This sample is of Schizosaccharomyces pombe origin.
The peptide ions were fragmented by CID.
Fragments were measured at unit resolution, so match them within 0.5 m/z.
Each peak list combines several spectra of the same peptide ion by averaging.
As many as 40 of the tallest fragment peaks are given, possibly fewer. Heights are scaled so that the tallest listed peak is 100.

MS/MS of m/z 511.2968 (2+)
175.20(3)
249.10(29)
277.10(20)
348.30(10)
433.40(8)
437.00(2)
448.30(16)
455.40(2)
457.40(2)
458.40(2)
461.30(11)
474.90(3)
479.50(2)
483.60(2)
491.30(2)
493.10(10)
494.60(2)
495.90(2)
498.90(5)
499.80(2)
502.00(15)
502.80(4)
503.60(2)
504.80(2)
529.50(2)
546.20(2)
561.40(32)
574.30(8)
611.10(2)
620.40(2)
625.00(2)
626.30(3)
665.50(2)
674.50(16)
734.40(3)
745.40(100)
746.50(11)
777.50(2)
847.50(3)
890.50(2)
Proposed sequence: YIALLC[+57.0215]LR
Probability correct: 0.99
Other possibilities: -
Elemental formula: C47H80N12O11S
Calculated monoisotopic mass: 1020.5790 Da
Explained intensity: 82%
Cleavages seen: 6 of 7
Protein: AP-3 complex subunit delta (apl5, Q9UTL8)
Order not fixed by the main ion series: Y1-I2
Annotation:
- 175.20: y1
- 249.10: a2
- 277.10: b2
- 348.30: b3
- 433.40: a4
- 448.30: y3
- 461.30: b4
- 502.00: precursor-H2O 2+
- 561.40: y4
- 574.30: b5
- 674.50: y5
- 734.40: b6
- 745.40: y6
- 746.50: y6 iso1
- 847.50: b7